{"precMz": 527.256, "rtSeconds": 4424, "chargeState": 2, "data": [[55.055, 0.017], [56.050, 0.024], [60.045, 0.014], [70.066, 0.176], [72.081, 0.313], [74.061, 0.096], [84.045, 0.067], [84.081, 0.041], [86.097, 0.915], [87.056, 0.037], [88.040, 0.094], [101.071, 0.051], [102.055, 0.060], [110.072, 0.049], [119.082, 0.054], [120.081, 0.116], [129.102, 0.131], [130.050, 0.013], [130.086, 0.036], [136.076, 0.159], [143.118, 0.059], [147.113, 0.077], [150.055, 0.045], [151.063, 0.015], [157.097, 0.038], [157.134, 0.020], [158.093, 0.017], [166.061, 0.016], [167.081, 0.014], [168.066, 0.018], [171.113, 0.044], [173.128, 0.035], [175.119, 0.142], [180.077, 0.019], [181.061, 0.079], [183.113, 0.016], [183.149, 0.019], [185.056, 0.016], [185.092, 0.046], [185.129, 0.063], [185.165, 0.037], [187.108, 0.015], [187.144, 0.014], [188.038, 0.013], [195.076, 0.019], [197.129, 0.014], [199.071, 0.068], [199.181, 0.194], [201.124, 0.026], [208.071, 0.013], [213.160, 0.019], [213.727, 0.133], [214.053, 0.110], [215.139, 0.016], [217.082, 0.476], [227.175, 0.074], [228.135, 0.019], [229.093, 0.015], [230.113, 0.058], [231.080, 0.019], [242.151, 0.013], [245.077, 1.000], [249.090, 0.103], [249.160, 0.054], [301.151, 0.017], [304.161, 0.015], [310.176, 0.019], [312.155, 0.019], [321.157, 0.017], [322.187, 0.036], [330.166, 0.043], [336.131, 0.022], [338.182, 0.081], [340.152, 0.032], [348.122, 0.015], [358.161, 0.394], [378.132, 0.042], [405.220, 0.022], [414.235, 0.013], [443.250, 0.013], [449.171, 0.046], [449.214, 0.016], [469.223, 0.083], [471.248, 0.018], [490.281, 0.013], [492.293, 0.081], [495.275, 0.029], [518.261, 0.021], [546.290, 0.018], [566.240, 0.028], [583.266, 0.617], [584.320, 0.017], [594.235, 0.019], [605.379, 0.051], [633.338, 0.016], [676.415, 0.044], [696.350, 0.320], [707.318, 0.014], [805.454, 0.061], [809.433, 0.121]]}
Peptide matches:
#1 DELINMYR: very strong, 99%
Chemical formula: C45H72N12O15S
Matched intensity: 61%
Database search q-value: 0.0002
Organism: Cryptococcus neoformans
Precursor neutral mass: 1052.497 Da
Residues the ladder does not order: D1-E2
Annotated peaks:
Imm-E-H2O: 84.045
Imm-L/I: 86.097
Imm-N: 87.056
a_1: 88.040
Imm-E: 102.055
Imm-Y: 136.076
y_1-NH3: 158.093
y_1: 175.119
int LI-CO: 199.181
a_2: 217.082
int LI: 227.175
int IN: 228.135
b_2: 245.077
y_2-NH3: 321.157
a_3: 330.166
y_2: 338.182
b_3-H2O: 340.152
b_3: 358.161
y_6(2+): 405.220
a_4: 443.250
y_3: 469.223
b_4: 471.248
y_4-NH3: 566.240
y_4: 583.266
y_5: 696.350
y_6: 809.433

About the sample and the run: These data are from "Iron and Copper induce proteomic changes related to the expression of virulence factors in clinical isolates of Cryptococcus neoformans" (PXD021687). Material from Cryptococcus neoformans VNI was analysed. Sample details: strain: clinical isolate 2807 (VNI); material: cytoplasmic protein extract of yeast cells; medium: minimal medium. Cleaved with trypsin. The spectra were recorded on Q Exactive HF.